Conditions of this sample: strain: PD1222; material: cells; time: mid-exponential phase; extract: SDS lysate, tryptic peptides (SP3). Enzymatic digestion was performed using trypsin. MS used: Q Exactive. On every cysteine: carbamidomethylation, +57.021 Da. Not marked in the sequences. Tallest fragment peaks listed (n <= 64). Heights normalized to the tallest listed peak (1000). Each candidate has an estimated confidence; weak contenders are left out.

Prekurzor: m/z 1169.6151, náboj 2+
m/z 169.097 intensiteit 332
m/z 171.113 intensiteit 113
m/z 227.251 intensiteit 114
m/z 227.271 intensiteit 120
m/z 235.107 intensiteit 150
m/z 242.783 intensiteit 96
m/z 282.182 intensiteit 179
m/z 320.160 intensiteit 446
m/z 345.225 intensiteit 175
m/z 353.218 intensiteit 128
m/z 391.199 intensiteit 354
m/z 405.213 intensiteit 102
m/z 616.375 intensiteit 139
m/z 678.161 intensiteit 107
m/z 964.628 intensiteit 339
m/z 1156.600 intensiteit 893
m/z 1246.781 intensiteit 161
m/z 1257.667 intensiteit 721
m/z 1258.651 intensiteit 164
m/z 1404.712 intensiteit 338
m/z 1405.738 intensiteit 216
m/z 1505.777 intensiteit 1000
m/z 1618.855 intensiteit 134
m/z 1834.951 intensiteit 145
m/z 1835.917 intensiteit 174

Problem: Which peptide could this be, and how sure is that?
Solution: GVYALDTITFTPQWEATVGLR
Conf.: 0.90

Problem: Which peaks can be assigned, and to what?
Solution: [(171.113, "int(GL)"), (235.107, "int(YA)"), (320.160, "b3"), (345.225, "y3"), (391.199, "b4"), (616.375, "y6"), (1156.600, "y10"), (1257.667, "y11"), (1404.712, "y12"), (1505.777, "y13"), (1618.855, "y14"), (1834.951, "y16")]

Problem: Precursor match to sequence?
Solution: Theoretical m/z 1169.6075; mass error +6.5 ppm.

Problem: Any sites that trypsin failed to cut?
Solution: No.